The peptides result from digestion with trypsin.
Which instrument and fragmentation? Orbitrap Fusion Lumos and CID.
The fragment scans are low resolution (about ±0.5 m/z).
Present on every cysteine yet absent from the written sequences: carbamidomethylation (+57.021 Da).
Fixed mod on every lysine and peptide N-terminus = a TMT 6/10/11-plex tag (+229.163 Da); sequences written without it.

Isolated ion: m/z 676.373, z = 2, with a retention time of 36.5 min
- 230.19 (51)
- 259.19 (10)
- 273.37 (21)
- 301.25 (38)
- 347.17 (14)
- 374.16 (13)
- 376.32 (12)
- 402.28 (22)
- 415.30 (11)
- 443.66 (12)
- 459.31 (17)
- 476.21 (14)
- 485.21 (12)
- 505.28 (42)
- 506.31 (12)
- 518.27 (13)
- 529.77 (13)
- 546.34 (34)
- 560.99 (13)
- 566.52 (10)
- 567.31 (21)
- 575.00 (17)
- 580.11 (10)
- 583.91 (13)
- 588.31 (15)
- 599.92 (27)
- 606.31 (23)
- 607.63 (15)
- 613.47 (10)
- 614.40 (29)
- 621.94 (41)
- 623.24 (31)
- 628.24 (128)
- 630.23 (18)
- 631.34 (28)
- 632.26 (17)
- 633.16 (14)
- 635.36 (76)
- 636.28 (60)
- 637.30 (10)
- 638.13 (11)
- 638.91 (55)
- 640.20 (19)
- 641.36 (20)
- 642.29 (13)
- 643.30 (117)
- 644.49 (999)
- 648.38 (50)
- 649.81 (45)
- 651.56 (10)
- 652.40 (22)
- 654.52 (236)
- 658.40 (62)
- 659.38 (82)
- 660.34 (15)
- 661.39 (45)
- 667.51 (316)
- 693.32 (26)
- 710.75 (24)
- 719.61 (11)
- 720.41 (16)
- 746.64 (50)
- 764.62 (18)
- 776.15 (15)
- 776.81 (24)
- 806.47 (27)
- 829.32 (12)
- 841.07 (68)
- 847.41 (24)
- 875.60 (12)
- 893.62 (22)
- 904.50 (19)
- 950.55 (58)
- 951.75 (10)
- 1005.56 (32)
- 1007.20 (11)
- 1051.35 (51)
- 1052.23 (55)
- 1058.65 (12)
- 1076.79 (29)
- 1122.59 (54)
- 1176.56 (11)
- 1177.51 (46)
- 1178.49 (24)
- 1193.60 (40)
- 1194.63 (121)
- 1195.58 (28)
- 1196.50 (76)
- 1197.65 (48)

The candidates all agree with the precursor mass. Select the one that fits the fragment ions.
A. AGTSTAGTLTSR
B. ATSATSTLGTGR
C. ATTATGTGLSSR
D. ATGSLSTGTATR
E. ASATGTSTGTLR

D, ATGSLSTGTATR. b and y ions with a match: 8 for A, 7 for B, 6 for C, 20 for D and 5 for E.

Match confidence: confident
Peak assignments: precursor-H2O++ 667.51; b5 659.38; y10 950.55; b11 1177.51; y5 505.28; b1 301.25; b4 546.34; b9 1005.56; a5 631.34; y8 806.47; y7 693.32; b11 isotope 1178.49; b7 847.41; y6 606.31; b2 402.28; y9 893.62; b5 isotope 660.34; y5 isotope 506.31; y10 isotope 951.75